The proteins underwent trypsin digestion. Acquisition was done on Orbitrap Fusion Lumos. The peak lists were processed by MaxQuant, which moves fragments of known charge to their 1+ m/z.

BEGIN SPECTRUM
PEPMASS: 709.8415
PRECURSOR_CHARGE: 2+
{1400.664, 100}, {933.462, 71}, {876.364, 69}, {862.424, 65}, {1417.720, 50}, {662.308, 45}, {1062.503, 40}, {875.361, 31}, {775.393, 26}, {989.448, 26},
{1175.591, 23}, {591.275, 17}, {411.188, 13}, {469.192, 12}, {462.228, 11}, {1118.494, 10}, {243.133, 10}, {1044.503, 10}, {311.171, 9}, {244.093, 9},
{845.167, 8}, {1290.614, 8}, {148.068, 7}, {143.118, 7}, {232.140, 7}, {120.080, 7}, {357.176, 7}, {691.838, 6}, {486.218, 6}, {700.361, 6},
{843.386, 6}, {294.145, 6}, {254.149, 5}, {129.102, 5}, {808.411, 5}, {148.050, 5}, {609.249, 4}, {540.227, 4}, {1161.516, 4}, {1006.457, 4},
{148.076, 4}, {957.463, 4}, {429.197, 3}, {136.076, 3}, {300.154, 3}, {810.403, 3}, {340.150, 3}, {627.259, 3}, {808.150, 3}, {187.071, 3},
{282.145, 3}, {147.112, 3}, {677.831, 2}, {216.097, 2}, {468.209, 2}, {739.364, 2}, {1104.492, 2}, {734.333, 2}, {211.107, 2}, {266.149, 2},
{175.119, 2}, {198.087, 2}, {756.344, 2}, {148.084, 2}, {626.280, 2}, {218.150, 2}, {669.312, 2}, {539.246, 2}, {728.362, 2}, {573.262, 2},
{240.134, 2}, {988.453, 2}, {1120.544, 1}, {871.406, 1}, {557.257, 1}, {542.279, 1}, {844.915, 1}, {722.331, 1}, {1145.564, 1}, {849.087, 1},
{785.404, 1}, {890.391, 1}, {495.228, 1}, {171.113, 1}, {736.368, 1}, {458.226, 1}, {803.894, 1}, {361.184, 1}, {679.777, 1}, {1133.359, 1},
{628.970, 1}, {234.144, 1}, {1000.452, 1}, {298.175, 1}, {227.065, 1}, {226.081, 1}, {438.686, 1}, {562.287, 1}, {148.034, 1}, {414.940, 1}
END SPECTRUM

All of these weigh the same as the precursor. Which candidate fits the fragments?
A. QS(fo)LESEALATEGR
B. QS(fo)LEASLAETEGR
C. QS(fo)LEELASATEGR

Answer B: QS(fo)LEASLAETEGR.

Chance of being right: 90%
Peak identities:
y1 175.12
y2 232.14
y3 361.18
y4 462.23
y5 591.28
y6 662.31
y7 775.39
y8 862.42
y9 933.46
y10 1062.50
y11 1175.59
y12 1290.61
b2 244.09
b3 357.18
b4 486.22
b5 557.26
y5-H2O 573.26
y9-H2O²⁺ 458.23
y10-H2O 1044.50
b2-H2O 226.08
b2-NH3 227.07
b3-NH3 340.15
b4-H2O 468.21
b4-NH3 469.19
b5-H2O 539.25
b5-NH3 540.23
b6-H2O 626.28
b6-NH3 627.26
b7-H2O 739.36
b8-H2O 810.40
a2 216.10
internal-EG 187.07
internal-LE 243.13
internal-S(fo)LEA 429.20